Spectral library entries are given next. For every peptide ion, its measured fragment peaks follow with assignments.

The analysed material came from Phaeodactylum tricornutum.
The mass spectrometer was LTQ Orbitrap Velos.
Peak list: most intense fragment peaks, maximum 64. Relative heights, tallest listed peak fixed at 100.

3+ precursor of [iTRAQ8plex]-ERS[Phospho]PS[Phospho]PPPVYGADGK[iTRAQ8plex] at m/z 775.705
141.094 16
145.109 13
147.107 11
162.094 28
167.084 10
201.182 29
203.183 19
205.189 10
219.194 40
221.193 24
305.212 15 <cleaved tag>
379.180 22 <b3 2+>
413.225 34
422.232 16
434.249 15 <b1>
451.311 20 <y1>
461.753 42
462.213 95 <b5-H3PO4 2+>
508.336 61 <y2>
510.280 26
510.735 18 <b6-H3PO4 2+>
510.791 11
519.306 10
545.267 14
548.324 11
559.260 20 <b7-H3PO4 2+>
559.776 12
580.210 11
590.356 14 <b2>
593.798 14
594.233 11
604.332 100 <y9 2+>
608.331 15
617.346 14
623.359 31 <y3>
643.334 13
643.828 15
652.859 92 <y10 2+>
657.328 24 <b9-H3PO4 2+>
659.375 53 <b3-H3PO4>
694.399 19 <y4>
710.388 34
711.045 21
716.727 17
743.046 44 <prec-H3PO4 3+>
743.939 22
751.420 74 <y5>
811.417 11
825.443 77
843.456 19
913.490 12
914.480 70 <y6>
923.421 100 <b5-H3PO4>
1000.497 10
1013.571 12 <y7>
1110.599 47 <y8>
1171.940 11
1207.646 36 <y9>
1208.670 12
1304.707 18 <y10>
1305.739 12
1762.124 11
1811.860 11
1983.205 11
Chance of being right: 99%

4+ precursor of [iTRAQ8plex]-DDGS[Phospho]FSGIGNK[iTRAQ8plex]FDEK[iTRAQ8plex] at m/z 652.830
143.100 7
143.117 10
175.118 4
201.183 16
203.184 5
219.193 25
221.194 8
223.199 8
263.103 5 <FD internal>
305.211 17 <cleaved tag>
381.686 11
387.735 4
388.282 6
390.692 51
404.691 10
420.236 12 <b1>
439.200 17
448.205 15
451.312 30 <y1>
467.708 20
476.716 8
481.739 5
482.604 4 <y7 3+>
535.262 9 <b2>
542.816 4
556.961 8
557.295 18
568.323 4 <y10 3+>
580.356 26 <y2>
604.372 10 <GNK[iTRAQ8plex] internal>
619.332 6
619.671 14
620.347 11
623.833 10
624.079 6
637.877 11 <y5 2+>
638.370 4 <y5 2+ isotope>
661.304 24 <b4-H3PO4>
662.296 4 <b4-H3PO4 isotope>
677.381 5 <y3-H2O>
694.895 18 <y6 2+>
695.385 36 <y3>
714.402 7 <y7-H2O 2+>
714.899 9 <y7-NH3 2+>
722.905 9
723.408 100 <y7 2+>
728.897 6
736.376 6
742.356 4
779.957 11 <y8 2+>
807.969 8
808.465 37 <y9 2+>
834.935 8 <b11-H3PO4 2+>
842.450 24 <y4>
851.975 21 <y10 2+>
866.467 7
877.393 5
895.406 7 <b6-H3PO4>
934.414 10
952.423 52 <b7-H3PO4>
1032.375 4
1050.398 11 <b7>
1065.497 5 <b8-H3PO4>
1227.584 4
Chance of being right: 95%

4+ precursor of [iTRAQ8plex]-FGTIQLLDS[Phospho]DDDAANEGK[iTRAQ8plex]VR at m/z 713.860
101.070 5 <Imm-Q>
124.360 5
163.111 6
175.118 9 <y1>
201.183 12
219.193 9
242.147 9 <IQ internal>
250.301 5
296.655 5
339.217 7
353.215 15
362.218 11
411.189 5
415.109 5
422.083 5
426.248 6
431.176 11
438.282 6
451.314 34
452.281 13 <b1>
539.316 13 <y7 2+>
539.810 6 <y7 2+ isotope>
559.931 11
564.394 13
574.834 23 <y8 2+>
592.335 15 <b3-H2O>
610.347 37 <b3>
624.209 6
632.348 14 <y9 2+>
665.442 23
671.368 6
672.331 6
680.871 8
682.045 39
689.398 5
689.859 17 <y10 2+>
709.153 5
710.119 6
723.429 26 <b4>
732.407 11
747.379 9 <y11 2+>
761.884 5
763.507 6 <y4>
773.363 8
781.878 22 <y12-H3PO4 2+>
830.385 9
830.881 16 <y12 2+>
839.395 100 <y13-H3PO4 2+>
851.105 10
851.489 62 <b5>
888.372 8 <y13 2+>
895.942 38 <y14-H3PO4 2+>
908.503 5
944.938 10 <y14 2+>
952.475 11 <y15-H3PO4 2+>
964.564 30 <b6>
1007.984 11
1057.480 7
1287.839 5
1373.593 11
1507.223 5
1841.784 6
1887.886 5
1903.881 5
Chance of being right: 99%